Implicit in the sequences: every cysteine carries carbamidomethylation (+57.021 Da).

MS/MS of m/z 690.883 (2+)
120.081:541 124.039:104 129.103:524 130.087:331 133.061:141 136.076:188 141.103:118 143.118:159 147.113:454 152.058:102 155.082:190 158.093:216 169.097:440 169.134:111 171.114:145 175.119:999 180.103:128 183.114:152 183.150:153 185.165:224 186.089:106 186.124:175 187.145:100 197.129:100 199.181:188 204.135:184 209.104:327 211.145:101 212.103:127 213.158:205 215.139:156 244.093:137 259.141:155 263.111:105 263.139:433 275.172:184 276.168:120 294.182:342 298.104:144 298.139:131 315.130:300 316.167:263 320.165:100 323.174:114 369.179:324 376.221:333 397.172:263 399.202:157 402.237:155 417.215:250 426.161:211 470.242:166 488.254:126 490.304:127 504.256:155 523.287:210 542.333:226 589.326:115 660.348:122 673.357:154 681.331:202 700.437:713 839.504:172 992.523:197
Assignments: 175.12 = y1, 700.44 = y6, 315.13 = int ADQ, 542.33 = y9++, 158.09 = y1-NH3, 426.16 = b4, 681.33 = b6, 992.52 = b9, 155.08 = a2, 839.50 = y7-NH3, 259.14 = y2-NH3, 298.10 = b3, 490.30 = y4, 488.25 = b9-NH3++, 276.17 = y2
Top hit: [-17.0265]-QADQVRPITITR, probability 99%
Mods: cyclisation to pyroglutamate on the N-terminus | Theoretical neutral mass: 1379.7521 Da | Cleavages seen: 7 of 11 | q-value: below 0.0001 | Source protein: Ribonuclease PH (rph, B4F0W3) | Organism: Proteus mirabilis | Stretches of unproven order: Q1-D3, V5-R6, P7-I8

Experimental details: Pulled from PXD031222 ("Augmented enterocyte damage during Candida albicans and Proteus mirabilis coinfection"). Species in the dataset: Candida albicans and Proteus mirabilis HI4320. Conditions of this sample: strain: HI4320; medium: KBM cell culture medium; treatment: none (unconditioned medium); time: 5 h. Proteolysis: trypsin. The mass spectrometer was Q Exactive HF.